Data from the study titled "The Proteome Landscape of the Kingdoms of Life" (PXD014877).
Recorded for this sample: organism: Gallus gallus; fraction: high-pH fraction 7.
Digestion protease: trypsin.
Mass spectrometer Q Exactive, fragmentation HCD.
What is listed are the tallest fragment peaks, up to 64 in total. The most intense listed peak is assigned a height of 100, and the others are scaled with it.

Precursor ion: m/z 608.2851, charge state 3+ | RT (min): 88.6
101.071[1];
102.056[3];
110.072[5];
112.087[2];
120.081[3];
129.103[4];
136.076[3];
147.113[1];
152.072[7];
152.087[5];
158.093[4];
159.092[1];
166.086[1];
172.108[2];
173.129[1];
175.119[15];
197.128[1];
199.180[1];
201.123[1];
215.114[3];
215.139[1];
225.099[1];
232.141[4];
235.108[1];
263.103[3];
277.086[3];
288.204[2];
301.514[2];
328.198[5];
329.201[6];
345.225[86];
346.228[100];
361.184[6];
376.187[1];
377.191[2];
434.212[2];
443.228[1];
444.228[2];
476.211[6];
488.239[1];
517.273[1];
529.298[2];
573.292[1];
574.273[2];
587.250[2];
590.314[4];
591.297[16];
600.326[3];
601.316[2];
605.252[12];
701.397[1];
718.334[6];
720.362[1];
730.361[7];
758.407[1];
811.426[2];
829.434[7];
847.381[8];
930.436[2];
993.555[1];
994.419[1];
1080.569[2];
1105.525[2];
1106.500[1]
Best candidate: KTEELEVM(ox)ELEDEGR
Probability correct: 0.99
Competing matches: n/a
Mods: oxidation on M8
Theoretical neutral mass: 1821.8302 Da
Error: +1.8 ppm
Backbone bonds with an ion: 11 of 14
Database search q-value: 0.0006
Protein match: Microfibrillar-associated protein 1 (MFAP1, P55080)
Species: Gallus gallus
Explained peaks: {"175.119": "y1", "605.252": "y5", "847.381": "y7", "829.434": "b7", "730.361": "b6", "718.334": "y6", "361.184": "y3", "476.211": "y4", "232.141": "y2", "158.093": "y1-NH3", "215.114": "y2-NH3", "102.056": "imm(E)", "1105.525": "b9", "112.087": "imm(R-NH3)", "601.316": "b5", "587.250": "y5-H2O", "811.426": "b7-H2O", "994.419": "y8", "488.239": "b4"}